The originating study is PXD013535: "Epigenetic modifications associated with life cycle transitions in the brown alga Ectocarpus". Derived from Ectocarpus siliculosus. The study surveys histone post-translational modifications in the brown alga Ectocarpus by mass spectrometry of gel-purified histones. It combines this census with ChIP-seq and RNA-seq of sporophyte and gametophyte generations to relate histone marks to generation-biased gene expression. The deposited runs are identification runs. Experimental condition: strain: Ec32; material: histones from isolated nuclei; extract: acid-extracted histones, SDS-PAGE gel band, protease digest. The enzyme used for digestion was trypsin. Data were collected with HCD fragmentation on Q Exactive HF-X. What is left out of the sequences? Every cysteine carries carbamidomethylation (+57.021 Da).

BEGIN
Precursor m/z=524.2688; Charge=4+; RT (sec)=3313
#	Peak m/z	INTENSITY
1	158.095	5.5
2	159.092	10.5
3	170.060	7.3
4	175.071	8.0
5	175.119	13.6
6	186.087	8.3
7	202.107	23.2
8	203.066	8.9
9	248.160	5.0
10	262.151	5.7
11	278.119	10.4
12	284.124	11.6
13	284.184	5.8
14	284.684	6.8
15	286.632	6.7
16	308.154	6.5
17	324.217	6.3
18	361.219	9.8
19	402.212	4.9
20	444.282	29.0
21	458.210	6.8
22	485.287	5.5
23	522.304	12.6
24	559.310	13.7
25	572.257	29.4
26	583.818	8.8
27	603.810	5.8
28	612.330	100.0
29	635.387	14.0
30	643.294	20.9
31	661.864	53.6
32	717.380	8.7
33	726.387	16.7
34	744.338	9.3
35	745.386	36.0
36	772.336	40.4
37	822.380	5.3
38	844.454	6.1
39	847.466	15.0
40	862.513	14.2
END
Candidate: WRNDAEVGYRPEFLVSR 99%
Modifications: none
Matched intensity: 58%
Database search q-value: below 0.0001
From protein: glycerophosphodiester phosphodiesterase (Esi_0132_0008, D8LEK2)
Location: 30-46
Taxon: Ectocarpus siliculosus
Precursor neutral mass: 2093.046 Da
Peak assignments: [(175.119, "y1+"), (262.151, "y2+"), (361.219, "y3+"), (847.466, "y7+"), (583.818, "y9++"), (612.330, "y10++"), (661.864, "y11++"), (726.387, "y12++"), (572.257, "b4+"), (286.632, "b4++"), (643.294, "b5+"), (772.336, "b6+"), (717.380, "y12-H2O++"), (278.119, "b4-NH3++"), (744.338, "a6+"), (159.092, "immonium W")]